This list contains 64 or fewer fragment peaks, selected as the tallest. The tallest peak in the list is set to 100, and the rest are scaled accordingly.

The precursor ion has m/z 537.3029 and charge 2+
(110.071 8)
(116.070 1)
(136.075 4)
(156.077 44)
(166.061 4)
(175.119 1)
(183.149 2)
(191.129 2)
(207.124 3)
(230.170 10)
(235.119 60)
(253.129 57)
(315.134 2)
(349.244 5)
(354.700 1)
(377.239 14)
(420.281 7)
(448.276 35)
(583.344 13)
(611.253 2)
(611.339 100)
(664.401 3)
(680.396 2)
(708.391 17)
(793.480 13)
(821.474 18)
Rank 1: [TMT6plex]-FAYPIPH [very high, 99%]
Formula: C51[13C]4H77N10[15N]O11 | Monoisotopic mass: 1072.5909 Da | Matched intensity: 95% | Cleavages seen: 6 of 6 | Termini: one end was not made by the enzyme
Marked peaks:
mz,ion
156.077,y1
253.129,y2
377.239,b1
448.276,b2
611.339,b3
708.391,b4
821.474,b5
235.119,y2-H2O
349.244,a1
420.281,a2
583.344,a3
680.396,a4
793.480,a5
110.071,Imm-H
136.075,Imm-Y
230.170,whole tag

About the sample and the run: Organisms in this study: Homo sapiens and Mus musculus. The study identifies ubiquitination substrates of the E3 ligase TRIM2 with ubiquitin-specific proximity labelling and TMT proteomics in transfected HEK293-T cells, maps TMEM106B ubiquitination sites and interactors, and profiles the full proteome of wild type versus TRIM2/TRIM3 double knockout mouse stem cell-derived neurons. Recorded for this sample: method: TMT isobaric labelling, high pH reversed-phase fractionation, nanoLC-MS/MS DDA; fraction: fraction 3. Proteolytic enzyme: trypsin. Fragmented by HCD.